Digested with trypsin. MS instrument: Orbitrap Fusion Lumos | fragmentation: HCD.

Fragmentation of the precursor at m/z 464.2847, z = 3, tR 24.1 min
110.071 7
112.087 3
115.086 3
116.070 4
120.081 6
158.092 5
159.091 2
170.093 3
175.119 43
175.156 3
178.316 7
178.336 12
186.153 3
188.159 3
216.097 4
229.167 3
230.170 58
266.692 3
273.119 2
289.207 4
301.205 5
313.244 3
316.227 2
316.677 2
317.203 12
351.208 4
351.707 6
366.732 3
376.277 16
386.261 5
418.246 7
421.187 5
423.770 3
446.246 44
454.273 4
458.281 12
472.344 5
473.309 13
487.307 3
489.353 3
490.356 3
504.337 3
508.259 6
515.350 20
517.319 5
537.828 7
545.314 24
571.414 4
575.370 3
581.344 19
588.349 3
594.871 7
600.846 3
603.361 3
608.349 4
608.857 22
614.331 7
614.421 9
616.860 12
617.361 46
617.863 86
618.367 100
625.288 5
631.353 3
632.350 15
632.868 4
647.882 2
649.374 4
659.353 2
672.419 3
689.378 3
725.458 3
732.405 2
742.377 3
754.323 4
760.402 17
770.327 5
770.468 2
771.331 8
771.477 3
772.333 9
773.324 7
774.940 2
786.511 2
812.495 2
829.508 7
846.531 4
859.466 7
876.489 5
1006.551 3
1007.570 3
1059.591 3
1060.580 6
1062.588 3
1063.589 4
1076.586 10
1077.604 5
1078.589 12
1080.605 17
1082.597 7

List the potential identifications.
  (tmt)-SEVSQVK(tmt)R (0.99)

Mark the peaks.
112.087 Imm-R-NH3; 158.092 y_1-NH3; 175.119 y_1; 230.170 intact tag; 266.692 y_2 2+; 289.207 a_1; 316.227 y_3 2+; 317.203 b_1; 418.246 a_2; 423.770 y_5 2+; 446.246 b_2; 458.281 p-H2O 3+; 473.309 y_6 2+; 515.350 y_2-NH3; 517.319 a_3; 537.828 y_7 2+; 545.314 b_3; 614.331 b_4-H2O; 614.421 y_3-NH3; 632.350 b_4; 732.405 a_5; 760.402 b_5; 829.508 y_5-NH3; 846.531 y_5; 859.466 b_6